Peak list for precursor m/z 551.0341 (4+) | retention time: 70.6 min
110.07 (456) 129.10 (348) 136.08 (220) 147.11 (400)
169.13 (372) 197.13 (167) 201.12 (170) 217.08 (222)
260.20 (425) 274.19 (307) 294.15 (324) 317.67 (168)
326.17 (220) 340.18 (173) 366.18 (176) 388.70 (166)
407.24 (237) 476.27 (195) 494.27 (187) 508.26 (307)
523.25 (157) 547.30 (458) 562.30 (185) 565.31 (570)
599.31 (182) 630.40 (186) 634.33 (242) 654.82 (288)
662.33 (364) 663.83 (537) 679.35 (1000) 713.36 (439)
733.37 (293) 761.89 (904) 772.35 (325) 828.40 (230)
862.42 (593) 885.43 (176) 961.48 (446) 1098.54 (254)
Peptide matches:
1. VGHISANPVEVHVEADASELK: confident
Error: -2.3 ppm; Bond coverage: 17 of 20; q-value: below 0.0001
Matched peaks: 147.11 (y1 +K), 260.20 (y2 +L), 476.27 (y4 +SE), 547.30 (y5 +A), 662.33 (y6 +D), 733.37 (y7 +A), 862.42 (y8 +E), 961.48 (y9 +V), 1098.54 (y10 +H), 599.31 (y11^2+ +V), 663.83 (y12^2+ +E), 713.36 (y13^2+ +V), 761.89 (y14^2+ +P), 508.26 (y14^3+), 294.15 (b3 +VGH), 407.24 (b4 +I), 494.27 (b5 +S), 565.31 (b6 +A), 679.35 (b7 +N), 340.18 (b7^2+), 388.70 (b8^2+ +P), 654.82 (y12-18^2+), 129.10 (a2), 169.13 (internal-PV-28), 197.13 (internal-PV), 201.12 (internal-IS), 217.08 (internal-SE), 326.17 (internal-PVE), 366.18 (internal-EVH), 562.30 (internal-PVEVH), 110.07 (imm. H)

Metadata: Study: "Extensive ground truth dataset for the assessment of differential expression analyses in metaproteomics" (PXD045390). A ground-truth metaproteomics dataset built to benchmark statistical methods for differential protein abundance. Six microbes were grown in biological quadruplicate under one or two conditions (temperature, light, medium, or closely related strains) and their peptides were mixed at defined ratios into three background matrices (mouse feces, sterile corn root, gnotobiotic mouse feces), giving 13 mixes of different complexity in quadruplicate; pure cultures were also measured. The protease here was trypsin. The fragmentation method was HCD, and the measurements were made on Orbitrap Exploris 480.